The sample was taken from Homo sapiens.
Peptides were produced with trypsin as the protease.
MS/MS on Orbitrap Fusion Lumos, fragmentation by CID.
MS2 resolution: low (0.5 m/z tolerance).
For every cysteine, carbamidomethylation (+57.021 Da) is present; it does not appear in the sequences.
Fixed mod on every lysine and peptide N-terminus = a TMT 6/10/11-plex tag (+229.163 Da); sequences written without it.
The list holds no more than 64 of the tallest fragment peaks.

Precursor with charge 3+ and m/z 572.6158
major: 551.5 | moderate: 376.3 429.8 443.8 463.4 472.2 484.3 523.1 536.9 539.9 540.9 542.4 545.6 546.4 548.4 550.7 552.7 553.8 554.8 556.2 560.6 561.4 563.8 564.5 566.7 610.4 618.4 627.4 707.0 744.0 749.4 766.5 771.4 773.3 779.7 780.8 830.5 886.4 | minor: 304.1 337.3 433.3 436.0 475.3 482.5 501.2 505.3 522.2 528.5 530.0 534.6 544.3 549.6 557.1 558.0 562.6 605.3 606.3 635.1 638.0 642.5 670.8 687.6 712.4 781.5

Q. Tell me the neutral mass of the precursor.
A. M = (m/z − 1.00728) × 3 = 1714.826 Da.

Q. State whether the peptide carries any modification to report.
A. Yes - oxidation on M8.

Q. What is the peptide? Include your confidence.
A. DCIMHGYM(+15.99)SK - very high

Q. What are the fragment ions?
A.
| m/z | ion |
|---|---|
| 540.9 | y7-H2O^2+ |
| 566.7 | precursor-H2O^3+ |
| 472.2 | b6^2+ |
| 749.4 | b4 |
| 443.8 | b5^2+ |
| 830.5 | y5 |
| 553.8 | b7^2+ |
| 376.3 | y1 |
| 463.4 | y2 |
| 773.3 | y4 |
| 886.4 | b5 |
| 610.4 | y3 |
| 505.3 | b2 |